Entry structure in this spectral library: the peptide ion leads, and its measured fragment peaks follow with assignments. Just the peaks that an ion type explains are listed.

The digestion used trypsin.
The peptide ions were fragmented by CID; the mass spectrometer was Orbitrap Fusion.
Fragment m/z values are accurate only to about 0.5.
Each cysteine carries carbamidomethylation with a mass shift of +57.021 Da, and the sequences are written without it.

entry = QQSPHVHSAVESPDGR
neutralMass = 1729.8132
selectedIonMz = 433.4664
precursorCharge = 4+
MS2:
[222.7,88] = y4^2
[232.1,35] = y2
[266.1,34] = y5^2
[347.2,24] = y3
[401.0,71] = b11^3
[416.0,35] = y8^2
[444.2,100] = y4
[445.2,17] = y4 iso1
[500.7,25] = b14^3
[531.2,46] = y5
[532.2,19] = y5 iso1
[536.5,39] = b10^2
[600.9,61] = b11^2
[635.5,42] = b12-18^2
[644.5,78] = b12^2
END
ID confidence: almost certain, 99%

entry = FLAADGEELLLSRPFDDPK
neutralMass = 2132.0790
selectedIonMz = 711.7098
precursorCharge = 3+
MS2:
[233.2,10] = a2
[244.1,4] = y2
[261.2,8] = b2
[332.3,7] = b3
[359.2,10] = y3
[518.4,2] = b5
[650.9,2] = y11^2
[700.3,7] = y6-18
[866.2,16] = y15^2
[888.2,2] = b16^2
[901.7,17] = y16^2
[937.2,100] = y17^2
[945.6,12] = b17^2
[993.6,4] = y18^2
END
ID confidence: almost certain, 99%

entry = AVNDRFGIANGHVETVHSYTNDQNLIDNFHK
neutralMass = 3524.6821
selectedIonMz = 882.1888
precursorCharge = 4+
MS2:
[545.4,84] = y4
[558.3,24] = b11^2
[626.9,97] = b12^2
[642.4,25] = y5-18
[660.2,100] = y5
[661.2,31] = y5 iso1
[676.5,38] = b13^2
[740.9,27] = b14^2
[773.4,89] = y6
[841.2,61] = b16^2
[856.5,28] = b8-17
[869.4,28] = y7-17
[909.7,58] = b17^2
[953.4,33] = b18^2
[983.5,25] = y8-17
[1000.5,48] = y8
[1001.4,35] = y8 iso1
[1023.7,34] = y17^2
[1088.3,55] = y18^2
[1115.4,31] = b11
[1137.8,39] = y19^2
[1199.6,40] = b22^2
END
ID confidence: almost certain, 98%